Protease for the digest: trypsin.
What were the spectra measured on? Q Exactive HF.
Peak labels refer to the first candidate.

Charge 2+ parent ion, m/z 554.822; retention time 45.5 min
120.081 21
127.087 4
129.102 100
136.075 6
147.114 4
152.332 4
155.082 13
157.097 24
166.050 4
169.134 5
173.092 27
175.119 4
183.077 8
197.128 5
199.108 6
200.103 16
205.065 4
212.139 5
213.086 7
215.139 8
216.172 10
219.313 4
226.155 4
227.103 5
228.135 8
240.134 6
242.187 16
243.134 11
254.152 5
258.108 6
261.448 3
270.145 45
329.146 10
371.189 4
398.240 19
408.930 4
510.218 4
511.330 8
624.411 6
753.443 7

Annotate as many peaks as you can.
y2 +GP = 173.092; y3 +P = 270.145; y4 +K = 398.240; y5 +L = 511.330; y6 +I = 624.411; b2 +GV = 157.097; b3 +A = 228.135; y2-H2O = 155.082; a2 = 129.102; int. AQ = 200.103; int. EI-CO = 215.139; int. KP = 226.155; int. LK = 242.187; int. EI = 243.134; int. QE = 258.108; int. AQE = 329.146

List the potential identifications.
GVAQEILKPGP
Probability: 99%
Could also be: none close

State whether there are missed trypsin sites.
Missed cleavages: none.

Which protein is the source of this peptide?
Uncharacterized protein (ALT_7902, A0AAN4TDK9, Aspergillus lentulus), residues 84 to 94 (not unique: other genes encoding it, 2).

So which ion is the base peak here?
m/z 129.102 is due to a2, that is, the first 2 residues (GV), charge 1+, minus CO.